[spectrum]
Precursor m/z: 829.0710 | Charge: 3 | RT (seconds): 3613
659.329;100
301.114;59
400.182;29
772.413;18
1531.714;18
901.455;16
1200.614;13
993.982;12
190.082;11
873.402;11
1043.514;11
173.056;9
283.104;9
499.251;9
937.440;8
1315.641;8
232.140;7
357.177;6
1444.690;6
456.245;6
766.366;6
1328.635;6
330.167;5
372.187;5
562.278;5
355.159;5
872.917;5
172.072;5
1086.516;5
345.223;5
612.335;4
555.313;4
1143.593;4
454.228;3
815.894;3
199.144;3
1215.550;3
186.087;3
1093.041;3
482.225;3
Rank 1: DGQVVLENVSEDGK(+114.04)ELPGC(+57.02)LGR, probability 99%
Mods: a diglycine remnant of ubiquitin on K14 and carbamidomethylation on C19; Formula: C102H169N31O39S; Precursor error: -0.1 ppm; Bonds covered: 18 of 21; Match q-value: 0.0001; Taxon: Mus musculus
Marked peaks: 232.140 is y2+, 345.223 is y3+, 562.278 is y5+, 659.329 is y6+, 330.167 is y6++, 772.413 is y7+, 901.455 is y8+, 1143.593 is y9+, 1200.614 is y10+, 1315.641 is y11+, 1444.690 is y12+, 1531.714 is y13+, 766.366 is y13++, 815.894 is y14++, 872.917 is y15++, 937.440 is y16++, 993.982 is y17++, 1043.514 is y18++, 1093.041 is y19++, 173.056 is b2+, 301.114 is b3+, 400.182 is b4+, 499.251 is b5+, 612.335 is b6+, 283.104 is b3-H2O+, 482.225 is b5-NH3+, 372.187 is a4+, 186.087 is internal-GQ, 199.144 is internal-VV, 357.177 is internal-LEN, 456.245 is internal-VLEN

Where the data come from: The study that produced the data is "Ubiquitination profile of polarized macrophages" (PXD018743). The biological source of the sample is Mus musculus. Sample conditions: material: macrophages; treatment: vehicle (PBS); extract: K-ε-GG ubiquitin remnant peptide enrichment. Proteins were digested with trypsin. The instrument was Q Exactive, and the fragmentation method was HCD.